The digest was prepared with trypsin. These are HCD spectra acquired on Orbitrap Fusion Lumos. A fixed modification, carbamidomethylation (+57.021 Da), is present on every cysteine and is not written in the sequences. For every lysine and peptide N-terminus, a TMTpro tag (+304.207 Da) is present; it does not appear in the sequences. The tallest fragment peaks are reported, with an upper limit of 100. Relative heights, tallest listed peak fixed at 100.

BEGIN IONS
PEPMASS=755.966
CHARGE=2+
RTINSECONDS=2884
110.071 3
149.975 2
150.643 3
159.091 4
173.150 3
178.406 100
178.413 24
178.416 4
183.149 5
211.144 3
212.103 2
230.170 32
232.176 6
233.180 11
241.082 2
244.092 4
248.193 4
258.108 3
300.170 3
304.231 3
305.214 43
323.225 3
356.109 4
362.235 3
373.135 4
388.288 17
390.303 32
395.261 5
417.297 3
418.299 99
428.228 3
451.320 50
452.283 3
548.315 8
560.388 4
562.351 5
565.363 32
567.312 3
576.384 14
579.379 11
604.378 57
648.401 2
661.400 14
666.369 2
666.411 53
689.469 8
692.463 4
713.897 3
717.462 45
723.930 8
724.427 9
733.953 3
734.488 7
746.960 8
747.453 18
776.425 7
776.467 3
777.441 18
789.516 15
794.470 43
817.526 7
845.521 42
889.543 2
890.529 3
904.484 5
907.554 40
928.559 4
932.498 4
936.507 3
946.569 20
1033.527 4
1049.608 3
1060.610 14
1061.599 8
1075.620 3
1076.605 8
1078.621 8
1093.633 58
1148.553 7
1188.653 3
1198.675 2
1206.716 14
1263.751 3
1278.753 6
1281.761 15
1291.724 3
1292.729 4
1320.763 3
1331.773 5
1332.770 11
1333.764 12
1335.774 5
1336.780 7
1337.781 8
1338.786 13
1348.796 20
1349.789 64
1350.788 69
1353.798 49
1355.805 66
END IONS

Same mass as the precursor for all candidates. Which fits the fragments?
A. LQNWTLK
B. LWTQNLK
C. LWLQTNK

Answer: C (LWLQTNK). Number of matched b and y ions: 4 for A, 6 for B and 12 for C.

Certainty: 0.99
Fragment annotation: 451.320 y1 | 565.363 y2 | 666.411 y3 | 794.470 y4 | 907.554 y5 | 1093.633 y6 | 418.299 b1 | 604.378 b2 | 717.462 b3 | 845.521 b4 | 946.569 b5 | 1060.610 b6 | 648.401 y3-H2O | 777.441 y4-NH3 | 889.543 y5-H2O | 890.529 y5-NH3 | 1075.620 y6-H2O | 1076.605 y6-NH3 | 928.559 b5-H2O | 390.303 a1 | 576.384 a2 | 689.469 a3 | 817.526 a4 | 746.960 parent-H2O^2+ | 747.453 parent-NH3^2+ | 300.170 int WL | 428.228 int WLQ | 159.091 imm W | 305.214 tag ion